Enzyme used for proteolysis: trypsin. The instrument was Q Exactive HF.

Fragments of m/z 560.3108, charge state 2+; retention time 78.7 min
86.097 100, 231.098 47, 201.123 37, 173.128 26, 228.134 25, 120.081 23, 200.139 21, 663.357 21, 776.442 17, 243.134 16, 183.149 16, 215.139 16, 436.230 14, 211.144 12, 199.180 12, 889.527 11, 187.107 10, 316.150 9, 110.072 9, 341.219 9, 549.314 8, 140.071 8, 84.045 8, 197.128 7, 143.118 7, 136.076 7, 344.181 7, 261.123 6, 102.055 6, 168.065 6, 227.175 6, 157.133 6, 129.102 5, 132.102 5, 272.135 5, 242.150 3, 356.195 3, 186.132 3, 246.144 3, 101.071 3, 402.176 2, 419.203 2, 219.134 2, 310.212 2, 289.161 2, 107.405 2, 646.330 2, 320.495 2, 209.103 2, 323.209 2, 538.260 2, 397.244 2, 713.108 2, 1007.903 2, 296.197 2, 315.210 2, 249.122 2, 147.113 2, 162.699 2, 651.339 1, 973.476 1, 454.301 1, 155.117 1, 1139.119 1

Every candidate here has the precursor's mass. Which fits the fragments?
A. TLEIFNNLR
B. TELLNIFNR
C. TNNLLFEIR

Choice B, TELLNIFNR. Count the b and y ions that match: 4 for A, 8 for B and 0 for C.

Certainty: confident
Identified fragments: {"immonium L/I": 86.097, "b2": 231.098, "internal-LN": 228.134, "immonium F": 120.081, "internal-LN-CO": 200.139, "y5": 663.357, "y6": 776.442, "internal-EL": 243.134, "internal-EL-CO": 215.139, "y3": 436.230, "internal-LL-CO": 199.180, "y7": 889.527, "internal-LLN": 341.219, "y4": 549.314, "immonium E-H2O": 84.045, "b3": 344.181, "immonium E": 102.055, "internal-LL": 227.175, "y2-NH3": 272.135, "y3-NH3": 419.203, "y2": 289.161, "y5-NH3": 646.330, "internal-LLNI": 454.301}